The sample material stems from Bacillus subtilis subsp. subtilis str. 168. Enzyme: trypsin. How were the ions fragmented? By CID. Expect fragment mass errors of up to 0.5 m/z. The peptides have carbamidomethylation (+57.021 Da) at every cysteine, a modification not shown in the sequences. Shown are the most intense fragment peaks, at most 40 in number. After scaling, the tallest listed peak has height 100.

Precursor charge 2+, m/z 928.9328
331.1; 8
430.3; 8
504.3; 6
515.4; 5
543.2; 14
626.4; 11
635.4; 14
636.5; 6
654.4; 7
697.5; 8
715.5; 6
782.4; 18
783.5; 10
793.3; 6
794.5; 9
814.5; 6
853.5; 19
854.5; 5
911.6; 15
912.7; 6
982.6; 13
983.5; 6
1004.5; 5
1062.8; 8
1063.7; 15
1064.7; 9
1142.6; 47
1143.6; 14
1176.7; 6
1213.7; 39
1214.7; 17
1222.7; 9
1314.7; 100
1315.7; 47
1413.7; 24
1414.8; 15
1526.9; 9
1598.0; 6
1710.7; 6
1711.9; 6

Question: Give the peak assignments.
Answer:
331.1: b3
504.3: y4
515.4: a5
543.2: b5
626.4: b6-H2O
635.4: y5
636.5: y5+i
697.5: b7-H2O
715.5: b7
782.4: y6
783.5: y6+i
853.5: y7
854.5: y7+i
982.6: y8
983.5: y8+i
1004.5: b9
1142.6: y9
1143.6: y9+i
1213.7: y10
1214.7: y10+i
1222.7: b11
1314.7: y11
1315.7: y11+i
1413.7: y12
1414.8: y12+i
1526.9: y13
1710.7: b15
1711.9: b15+i

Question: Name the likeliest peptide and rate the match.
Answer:
- IGCLVTACEAFMEDIK [0.99]